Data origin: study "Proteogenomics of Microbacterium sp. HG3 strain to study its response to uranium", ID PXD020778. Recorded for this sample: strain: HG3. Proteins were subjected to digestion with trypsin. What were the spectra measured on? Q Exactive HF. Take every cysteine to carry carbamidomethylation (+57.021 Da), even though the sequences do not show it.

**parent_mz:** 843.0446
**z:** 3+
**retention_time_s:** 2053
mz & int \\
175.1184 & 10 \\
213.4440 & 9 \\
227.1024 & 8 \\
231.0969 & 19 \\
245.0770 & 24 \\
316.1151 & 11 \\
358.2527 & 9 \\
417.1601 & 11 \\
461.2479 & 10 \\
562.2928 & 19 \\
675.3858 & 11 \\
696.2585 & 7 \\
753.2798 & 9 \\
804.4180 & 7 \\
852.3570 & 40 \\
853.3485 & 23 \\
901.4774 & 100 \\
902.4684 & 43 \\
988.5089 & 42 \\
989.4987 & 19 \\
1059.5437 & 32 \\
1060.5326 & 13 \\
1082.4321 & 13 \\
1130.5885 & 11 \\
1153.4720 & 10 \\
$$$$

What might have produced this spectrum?
HADEGGEGVTEADEAASPELTSAQR (high, 99%)

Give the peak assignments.
901.4774,y8
988.5089,y9
852.3570,b9
1059.5437,y10
245.0770,DE internal
853.3485,b18-18^2
562.2928,y5
231.0969,TE internal
1082.4321,b11
316.1151,ADE internal
417.1601,TEAD internal
1130.5885,y11
675.3858,y6
175.1184,y1
1153.4720,b12
461.2479,y4
753.2798,b8
227.1024,PE internal
696.2585,b7
804.4180,y7